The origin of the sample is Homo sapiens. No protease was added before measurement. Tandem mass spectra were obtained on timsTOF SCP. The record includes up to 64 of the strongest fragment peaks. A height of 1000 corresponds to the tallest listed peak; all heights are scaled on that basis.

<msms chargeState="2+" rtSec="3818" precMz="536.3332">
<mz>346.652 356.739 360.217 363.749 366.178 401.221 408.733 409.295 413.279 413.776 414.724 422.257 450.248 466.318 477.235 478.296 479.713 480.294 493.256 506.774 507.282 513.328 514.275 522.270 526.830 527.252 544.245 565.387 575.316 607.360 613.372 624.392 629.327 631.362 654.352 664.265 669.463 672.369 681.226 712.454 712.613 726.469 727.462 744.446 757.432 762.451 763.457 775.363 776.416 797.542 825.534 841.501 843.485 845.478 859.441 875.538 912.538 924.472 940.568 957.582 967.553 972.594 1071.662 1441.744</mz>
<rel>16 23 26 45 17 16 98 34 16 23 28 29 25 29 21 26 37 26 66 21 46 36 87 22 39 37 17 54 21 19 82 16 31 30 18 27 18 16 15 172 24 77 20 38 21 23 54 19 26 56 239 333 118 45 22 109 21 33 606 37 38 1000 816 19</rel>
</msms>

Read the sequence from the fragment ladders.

The precursor at m/z 536.3332, charge 2+, has a neutral mass of 1070.652 Da.

Series: y; read from: C-terminus; start: water plus a proton (19.018):
y? 360.217: +341.199 = a gap that this step does not resolve
y? 507.282: +147.065 = F
y? 762.451: +255.169 = a gap that may be R + V (this step gives no order)
y? 875.538: +113.087 = L/I
y? 972.594: +97.056 = P
End of the y ladder to MH+: 99.07 = V

Stepping through the b ions from the N-terminus, beginning from a proton (1.007):
b? 466.318: +465.311 = a gap that this step does not resolve
b? 565.387: +99.069 = V
b? 712.454: +147.067 = F
b? 825.534: +113.080 = L/I
b? 940.568: +115.034 = D
Whole peptide (MH+, less water) minus the last b ion: 113.08 = L/I

The complement of y 762.451 lies 156.10 from b 466.318: R

So the match is VPIRVFLDL, and its mass works out to 1070.649 Da. The mass differences alone cannot distinguish L from I.

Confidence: firm
Peak identities:
360.22: y3
507.28: y4
762.45: y6
875.54: y7
972.59: y8
466.32: b4
565.39: b5
712.45: b6
356.74: b6++
825.53: b7
413.28: b7++
940.57: b8
744.45: y6-H2O
478.30: y8-NH3++
797.54: a7
1071.66: prec
726.47: PIRVFL internal
727.46: PIRVFL internal 13C